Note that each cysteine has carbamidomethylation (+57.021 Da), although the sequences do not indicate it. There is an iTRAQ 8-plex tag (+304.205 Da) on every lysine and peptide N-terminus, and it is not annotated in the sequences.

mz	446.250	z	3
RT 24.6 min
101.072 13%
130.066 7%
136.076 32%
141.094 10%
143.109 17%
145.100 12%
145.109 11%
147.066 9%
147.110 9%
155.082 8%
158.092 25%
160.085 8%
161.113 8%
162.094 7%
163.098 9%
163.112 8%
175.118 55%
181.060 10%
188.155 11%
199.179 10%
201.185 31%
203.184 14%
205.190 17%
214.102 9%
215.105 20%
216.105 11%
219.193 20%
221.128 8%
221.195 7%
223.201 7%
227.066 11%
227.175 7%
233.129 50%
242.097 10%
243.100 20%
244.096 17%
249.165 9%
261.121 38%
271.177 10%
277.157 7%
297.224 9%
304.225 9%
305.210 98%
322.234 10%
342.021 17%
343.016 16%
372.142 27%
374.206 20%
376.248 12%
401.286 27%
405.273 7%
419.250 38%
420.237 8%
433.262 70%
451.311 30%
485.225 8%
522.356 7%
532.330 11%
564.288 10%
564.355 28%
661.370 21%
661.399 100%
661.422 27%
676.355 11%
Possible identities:
#1 QQDPYLLR: fairly high, 90%
Mods: only the fixed ones; Chemical formula: C53[13C]7H97N16[15N]O17; Calculated mass: 1335.7454 Da; Bonds covered: 3 of 7; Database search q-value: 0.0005; Species: Felis catus; Neutral mass: 1335.728 Da; Order taken from the database: Q1-D3, P4-Y5
Ions assigned:
101.072 13% "imm Q"
130.066 7% "none"
136.076 32% "imm Y"
141.094 10% "none"
143.109 17% "none"
145.100 12% "none"
145.109 11% "none"
147.066 9% "none"
147.110 9% "none"
155.082 8% "none"
158.092 25% "y1-17"
160.085 8% "none"
161.113 8% "none"
162.094 7% "none"
163.098 9% "none"
163.112 8% "none"
175.118 55% "y1"
181.060 10% "none"
188.155 11% "none"
199.179 10% "none"
201.185 31% "none"
203.184 14% "none"
205.190 17% "none"
214.102 9% "none"
215.105 20% "none"
216.105 11% "none"
219.193 20% "none"
221.128 8% "none"
221.195 7% "none"
223.201 7% "none"
227.066 11% "none"
227.175 7% "none"
233.129 50% "none"
242.097 10% "none"
243.100 20% "none"
244.096 17% "none"
249.165 9% "none"
261.121 38% "none"
271.177 10% "y2-17"
277.157 7% "none"
297.224 9% "none"
304.225 9% "none"
305.210 98% "whole tag"
322.234 10% "none"
342.021 17% "none"
343.016 16% "none"
372.142 27% "none"
374.206 20% "int(PYL)"
376.248 12% "none"
401.286 27% "y3"
405.273 7% "a1"
419.250 38% "none"
420.237 8% "none"
433.262 70% "none"
451.311 30% "none"
485.225 8% "none"
522.356 7% "none"
532.330 11% "none"
564.288 10% "none"
564.355 28% "none"
661.370 21% "none"
661.399 100% "y5"
661.422 27% "none"
676.355 11% "b3"

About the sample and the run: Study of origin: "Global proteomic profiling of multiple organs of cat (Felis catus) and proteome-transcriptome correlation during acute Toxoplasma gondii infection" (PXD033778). The sample was sourced from Felis catus. Sample details: time: 7 days post-infection. Proteins were cut into peptides with trypsin. Which instrument? TripleTOF 5600.